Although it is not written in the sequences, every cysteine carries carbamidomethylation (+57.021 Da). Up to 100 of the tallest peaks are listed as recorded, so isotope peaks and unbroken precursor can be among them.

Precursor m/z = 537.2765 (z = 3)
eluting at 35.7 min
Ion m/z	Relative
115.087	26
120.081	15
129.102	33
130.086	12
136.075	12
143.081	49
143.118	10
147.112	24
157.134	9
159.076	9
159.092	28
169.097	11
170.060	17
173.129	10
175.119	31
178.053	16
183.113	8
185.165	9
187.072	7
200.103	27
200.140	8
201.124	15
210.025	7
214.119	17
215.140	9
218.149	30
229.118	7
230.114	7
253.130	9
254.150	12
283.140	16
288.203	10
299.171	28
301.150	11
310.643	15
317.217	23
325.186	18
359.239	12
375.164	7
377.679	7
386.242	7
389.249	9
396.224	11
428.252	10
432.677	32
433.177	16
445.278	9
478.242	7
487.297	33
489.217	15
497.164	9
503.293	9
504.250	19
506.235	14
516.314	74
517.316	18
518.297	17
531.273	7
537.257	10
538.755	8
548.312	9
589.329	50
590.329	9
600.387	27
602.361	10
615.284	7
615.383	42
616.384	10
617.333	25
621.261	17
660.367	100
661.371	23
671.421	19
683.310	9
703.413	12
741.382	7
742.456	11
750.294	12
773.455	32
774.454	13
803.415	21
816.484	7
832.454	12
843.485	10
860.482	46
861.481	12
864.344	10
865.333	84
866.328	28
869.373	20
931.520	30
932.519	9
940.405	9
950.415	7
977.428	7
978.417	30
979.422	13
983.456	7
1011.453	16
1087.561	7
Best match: QGSLHDEDLVAQVAK
Assignment confidence: confident, 99%
Elemental formula: C68H112N20O25; Backbone bonds with an ion: 9 of 14; Source protein: NAD-dependent epimerase/dehydratase (RAM_42305, A0A9R0P5X8); Taxon: Amycolatopsis mediterranei; Precursor neutral mass: 1608.808 Da
Assigned peaks:
865.333 b8-17
516.314 y5
615.383 y6
129.102 y1-18
432.677 b8-18^2
218.149 y2
978.417 b9-17
299.171 internal-VAQ
147.112 y1
317.217 y3
517.316 y5 iso1
621.261 b6-17
433.177 b8-18^2 iso1
489.217 b9-18^2
201.124 y2-17
310.643 b6-18^2
506.235 b5-17
979.422 b9-17 iso1
130.086 y1-17
616.384 y6 iso1
864.344 b8-18
428.252 y4-17
843.485 y8
445.278 y4
497.164 internal-HDED
253.130 b5-18^2
200.140 y2-18
531.273 p-18^3
741.382 y14^2
375.164 b7-18^2
977.428 b9-18
1087.561 y10
Likely interfering peptide: AAASLAAEITR (2+), giving b2 143.081, y1 175.119, b3 214.119, b4 301.150, y3 389.249, y5 589.329, y6 660.367, y7 773.455, y8 860.482, y9 931.520

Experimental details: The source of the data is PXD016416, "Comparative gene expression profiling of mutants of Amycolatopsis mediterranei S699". The sample comes from Amycolatopsis mediterranei S699. Sample details: material: cells. Digest: trypsin. Measured on Q Exactive.